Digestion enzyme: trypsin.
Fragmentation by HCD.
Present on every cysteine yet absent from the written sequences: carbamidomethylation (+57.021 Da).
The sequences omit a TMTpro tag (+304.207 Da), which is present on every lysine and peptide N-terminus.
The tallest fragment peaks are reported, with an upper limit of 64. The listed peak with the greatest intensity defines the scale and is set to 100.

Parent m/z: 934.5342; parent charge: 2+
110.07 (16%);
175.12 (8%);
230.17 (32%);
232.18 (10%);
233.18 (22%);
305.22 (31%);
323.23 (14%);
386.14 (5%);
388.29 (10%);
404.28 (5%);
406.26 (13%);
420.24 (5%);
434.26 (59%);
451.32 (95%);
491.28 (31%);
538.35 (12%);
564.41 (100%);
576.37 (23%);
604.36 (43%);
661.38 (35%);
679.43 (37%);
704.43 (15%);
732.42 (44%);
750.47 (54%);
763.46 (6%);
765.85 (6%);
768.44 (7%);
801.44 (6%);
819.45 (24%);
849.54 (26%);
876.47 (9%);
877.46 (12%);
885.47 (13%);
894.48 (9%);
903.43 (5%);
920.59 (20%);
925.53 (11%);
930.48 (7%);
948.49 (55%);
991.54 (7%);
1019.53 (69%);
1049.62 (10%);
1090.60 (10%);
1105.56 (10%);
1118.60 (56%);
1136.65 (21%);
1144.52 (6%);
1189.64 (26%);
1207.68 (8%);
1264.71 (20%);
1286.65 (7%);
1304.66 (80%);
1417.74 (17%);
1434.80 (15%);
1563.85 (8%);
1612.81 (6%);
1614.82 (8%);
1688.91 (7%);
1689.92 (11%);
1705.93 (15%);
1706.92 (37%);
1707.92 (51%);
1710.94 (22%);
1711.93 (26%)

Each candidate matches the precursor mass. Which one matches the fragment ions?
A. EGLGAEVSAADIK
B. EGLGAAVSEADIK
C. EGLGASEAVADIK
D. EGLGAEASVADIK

Option C. The b and y ions that match come to 17 for A, 17 for B, 22 for C and 19 for D.

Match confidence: 99%
Fragment assignments: {"whole tag": 305.22, "a1": 406.26, "b1": 434.26, "y1": 451.32, "b2": 491.28, "y2": 564.41, "a3": 576.37, "b3": 604.36, "b4": 661.38, "y3": 679.43, "a5": 704.43, "b5": 732.42, "y4": 750.47, "b6-H2O": 801.44, "b6": 819.45, "y5": 849.54, "parent-H2O^2+": 925.53, "b7-H2O": 930.48, "b7": 948.49, "a8": 991.54, "b8": 1019.53, "y7": 1049.62, "a9": 1090.60, "b9": 1118.60, "y8": 1136.65, "b10": 1189.64, "y9": 1207.68, "y10": 1264.71, "b11-H2O": 1286.65, "b11": 1304.66, "b12": 1417.74, "y12": 1434.80}